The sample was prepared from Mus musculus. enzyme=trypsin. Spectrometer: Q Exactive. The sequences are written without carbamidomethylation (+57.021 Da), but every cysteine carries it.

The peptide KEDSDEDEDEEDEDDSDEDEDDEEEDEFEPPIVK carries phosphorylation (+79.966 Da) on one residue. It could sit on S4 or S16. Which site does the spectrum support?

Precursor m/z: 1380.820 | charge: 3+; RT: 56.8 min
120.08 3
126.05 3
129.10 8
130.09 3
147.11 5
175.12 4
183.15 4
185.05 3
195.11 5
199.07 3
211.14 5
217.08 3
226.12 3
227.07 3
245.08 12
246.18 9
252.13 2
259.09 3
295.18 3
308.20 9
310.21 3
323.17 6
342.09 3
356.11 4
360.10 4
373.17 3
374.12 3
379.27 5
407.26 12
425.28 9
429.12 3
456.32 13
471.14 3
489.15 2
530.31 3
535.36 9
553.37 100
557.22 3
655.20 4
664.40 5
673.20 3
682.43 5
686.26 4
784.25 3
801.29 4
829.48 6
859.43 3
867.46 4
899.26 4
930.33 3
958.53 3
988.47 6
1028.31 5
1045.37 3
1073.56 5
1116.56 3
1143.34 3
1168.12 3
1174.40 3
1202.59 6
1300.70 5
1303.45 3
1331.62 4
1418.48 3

The site that agrees with b5+ at 655.20, b7+ at 899.26 and b8+ at 1028.31 is S4 and not S16. The site is S4, and the peptide is written KEDS(ph)DEDEDEEDEDDSDEDEDDEEEDEFEPPIVK.

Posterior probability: 99%
Peak labels: 120.08 = immonium F, 129.10 = y1-H2O+, 130.09 = y1-NH3+, 147.11 = y1+, 183.15 = int. PI-CO, 195.11 = int. PP, 211.14 = int. PI, 217.08 = int. ED-CO, 227.07 = int. ED-H2O, 245.08 = int. ED, 246.18 = y2+, 259.09 = int. EE, 308.20 = int. PPI, 310.21 = int. PIV, 342.09 = int. DED-H2O, 356.11 = int. EDE-H2O, 360.10 = int. DED, 373.17 = b3+, 374.12 = int. EDE, 407.26 = int. PPIV, 456.32 = y4+, 489.15 = int. DEDE, 553.37 = y5+, 557.22 = b5-H3PO4+, 655.20 = b5+, 664.40 = y6-H2O+, 686.26 = b6-H3PO4+, 784.25 = b6+, 801.29 = b7-H3PO4+, 829.48 = y7+, 899.26 = b7+, 930.33 = b8-H3PO4+, 958.53 = y8+, 1028.31 = b8+, 1045.37 = b9-H3PO4+, 1073.56 = y9+, 1143.34 = b9+, 1174.40 = b10-H3PO4+, 1202.59 = y10+, 1303.45 = b11-H3PO4+, 1331.62 = y11+, 1418.48 = b12-H3PO4+